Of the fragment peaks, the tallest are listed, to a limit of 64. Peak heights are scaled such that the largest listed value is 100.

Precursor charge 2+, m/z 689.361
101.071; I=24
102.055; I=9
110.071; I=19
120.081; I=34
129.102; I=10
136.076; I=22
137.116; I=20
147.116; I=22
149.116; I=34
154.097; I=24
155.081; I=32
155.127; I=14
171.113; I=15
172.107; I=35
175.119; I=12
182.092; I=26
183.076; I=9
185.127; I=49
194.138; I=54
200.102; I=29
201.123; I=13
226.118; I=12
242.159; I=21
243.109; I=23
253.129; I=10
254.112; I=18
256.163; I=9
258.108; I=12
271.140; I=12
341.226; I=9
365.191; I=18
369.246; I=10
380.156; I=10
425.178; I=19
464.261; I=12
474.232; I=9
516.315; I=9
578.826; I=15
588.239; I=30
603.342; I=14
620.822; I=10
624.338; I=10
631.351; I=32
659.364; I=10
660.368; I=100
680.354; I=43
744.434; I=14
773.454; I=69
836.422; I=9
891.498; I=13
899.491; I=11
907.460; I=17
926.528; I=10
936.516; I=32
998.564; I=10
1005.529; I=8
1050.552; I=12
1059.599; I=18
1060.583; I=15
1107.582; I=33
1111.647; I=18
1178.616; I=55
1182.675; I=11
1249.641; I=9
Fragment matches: {"a1+": 101.07, "Imm-F": 120.08, "Imm-Y": 136.08, "int(IG)": 171.11, "a2+": 172.11, "b2-H2O+": 182.09, "b2-NH3+": 183.08, "y1+": 185.13, "b2+": 200.10, "int(AGN)": 243.11, "b3-H2O+": 253.13, "b3-NH3+": 254.11, "y2+": 256.16, "b3+": 271.14, "y3+": 369.25, "b5-NH3+": 425.18, "y4+": 516.32, "b6-NH3+": 588.24, "y5+": 603.34, "y6+": 660.37, "precursor-H2O++": 680.35, "y7+": 773.45, "y8+": 936.52, "y9+": 1050.55, "y10+": 1107.58, "y11+": 1178.62, "y12+": 1249.64}
Putative peptide: QAAGNYIGSFLAR[+10.0083] - 0.99
Mods: a heavy SILAC label on R13
Share of listed intensity explained: 56%
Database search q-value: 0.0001

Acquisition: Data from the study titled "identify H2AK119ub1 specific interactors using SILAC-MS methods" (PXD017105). Organism of origin: Homo sapiens. Sample conditions: strain: HEK293T; material: nuclear extract pull-down; extract: mononucleosome pull-down, in-gel digest; bait: H2AK119ub1 mononucleosome and unmodified H2A mononucleosome mixed. Cleavage enzyme: trypsin. Fragmentation was carried out by HCD, with Q Exactive as the instrument.